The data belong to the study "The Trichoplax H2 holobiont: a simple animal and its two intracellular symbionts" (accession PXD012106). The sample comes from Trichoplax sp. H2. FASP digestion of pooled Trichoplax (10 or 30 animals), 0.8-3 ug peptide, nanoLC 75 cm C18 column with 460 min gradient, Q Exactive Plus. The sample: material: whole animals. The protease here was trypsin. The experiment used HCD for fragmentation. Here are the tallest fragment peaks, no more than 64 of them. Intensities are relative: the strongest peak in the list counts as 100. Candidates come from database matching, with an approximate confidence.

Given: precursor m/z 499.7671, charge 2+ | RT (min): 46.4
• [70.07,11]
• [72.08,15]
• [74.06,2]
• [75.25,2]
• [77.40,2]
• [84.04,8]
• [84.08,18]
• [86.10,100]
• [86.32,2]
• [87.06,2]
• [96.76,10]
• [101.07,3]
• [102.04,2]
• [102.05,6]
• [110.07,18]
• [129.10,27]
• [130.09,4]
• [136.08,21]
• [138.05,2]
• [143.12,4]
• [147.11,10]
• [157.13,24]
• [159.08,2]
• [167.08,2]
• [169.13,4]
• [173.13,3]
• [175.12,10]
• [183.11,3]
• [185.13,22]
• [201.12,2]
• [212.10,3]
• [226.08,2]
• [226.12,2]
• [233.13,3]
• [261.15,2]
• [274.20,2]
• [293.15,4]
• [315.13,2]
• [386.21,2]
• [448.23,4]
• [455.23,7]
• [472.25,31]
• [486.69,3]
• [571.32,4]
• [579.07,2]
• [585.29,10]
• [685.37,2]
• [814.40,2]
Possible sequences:
#1 IAENVPNNK (almost certain)
Calculated mass: 997.5193 Da
Precursor error: +0.4 ppm
Source protein: UBR-type domain-containing protein (TRIADDRAFT_24165, B3RV01)
Measured neutral mass: 997.520 Da
Order not shown by the fragments: I1-A2, P6-N7
Ions assigned:
mz,ion
70.07,Imm-P
72.08,Imm-V
84.04,Imm-E-H2O
84.08,Imm-K-NH3
86.10,Imm-L/I
87.06,Imm-N
102.05,Imm-E
129.10,y1-H2O
130.09,y1-NH3
147.11,y1
157.13,a2
185.13,b2
212.10,int PN
261.15,y2
315.13,int AEN
455.23,y4-NH3
472.25,y4
571.32,y5
685.37,y6
814.40,y7